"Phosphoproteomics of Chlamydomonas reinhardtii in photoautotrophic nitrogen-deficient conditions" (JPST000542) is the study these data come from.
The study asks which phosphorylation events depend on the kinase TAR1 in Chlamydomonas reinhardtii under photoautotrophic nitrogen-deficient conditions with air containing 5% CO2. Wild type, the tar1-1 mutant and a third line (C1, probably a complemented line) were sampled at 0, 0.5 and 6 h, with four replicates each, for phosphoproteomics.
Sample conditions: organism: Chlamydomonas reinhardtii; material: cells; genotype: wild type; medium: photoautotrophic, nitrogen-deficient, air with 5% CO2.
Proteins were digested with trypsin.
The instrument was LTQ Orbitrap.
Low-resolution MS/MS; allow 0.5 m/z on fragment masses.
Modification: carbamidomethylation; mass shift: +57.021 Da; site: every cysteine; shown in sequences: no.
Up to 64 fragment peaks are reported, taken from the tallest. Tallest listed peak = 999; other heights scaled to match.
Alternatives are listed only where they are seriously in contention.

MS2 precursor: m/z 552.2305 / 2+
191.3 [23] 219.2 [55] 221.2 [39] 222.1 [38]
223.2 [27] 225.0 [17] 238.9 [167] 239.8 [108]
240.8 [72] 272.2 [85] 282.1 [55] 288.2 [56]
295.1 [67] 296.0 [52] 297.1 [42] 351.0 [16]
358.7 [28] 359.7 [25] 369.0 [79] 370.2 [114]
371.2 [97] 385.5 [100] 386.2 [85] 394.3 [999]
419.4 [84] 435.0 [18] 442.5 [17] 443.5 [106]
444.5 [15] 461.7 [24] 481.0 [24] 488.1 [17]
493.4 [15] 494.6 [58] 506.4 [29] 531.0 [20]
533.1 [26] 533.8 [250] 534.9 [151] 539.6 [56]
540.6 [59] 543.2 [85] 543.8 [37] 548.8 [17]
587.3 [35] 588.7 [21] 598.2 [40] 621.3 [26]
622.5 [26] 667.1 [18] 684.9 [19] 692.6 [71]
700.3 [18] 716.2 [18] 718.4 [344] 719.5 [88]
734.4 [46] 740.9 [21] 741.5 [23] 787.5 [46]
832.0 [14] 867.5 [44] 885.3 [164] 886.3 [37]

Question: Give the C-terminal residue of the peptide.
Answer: That is arginine (R).

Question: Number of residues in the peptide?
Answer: Residue count: 9.

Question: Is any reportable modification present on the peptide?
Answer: The answer is yes: phosphorylation on S3.

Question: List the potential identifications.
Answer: AFS[Phospho]PDSFPR
Probability: 99%
Could also be: n/a

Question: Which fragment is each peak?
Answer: 272.2 (y2+), 419.4 (y3+), 506.4 (y4+), 621.3 (y5+), 718.4 (y6+), 885.3 (y7+), 443.5 (y7++), 219.2 (b2+), 386.2 (b3+), 598.2 (b5+), 787.5 (y7-H3PO4+), 867.5 (y7-H2O+), 394.3 (y7-H3PO4++), 288.2 (b3-H3PO4+), 587.3 (b6-H3PO4+), 734.4 (b7-H3PO4+), 191.3 (a2+), 543.2 (prec-H2O++), 719.5 (y6+ 13C), 886.3 (y7+ 13C)

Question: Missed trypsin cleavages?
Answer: No site was missed.

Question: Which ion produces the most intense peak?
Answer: m/z: 394.3 | Ion: y7-H3PO4++ | Description: the last 7 residues (SPDSFPR), charge 2+ after loss of phosphoric acid

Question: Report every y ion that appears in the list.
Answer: y2, y3, y4, y5, y6 and y7.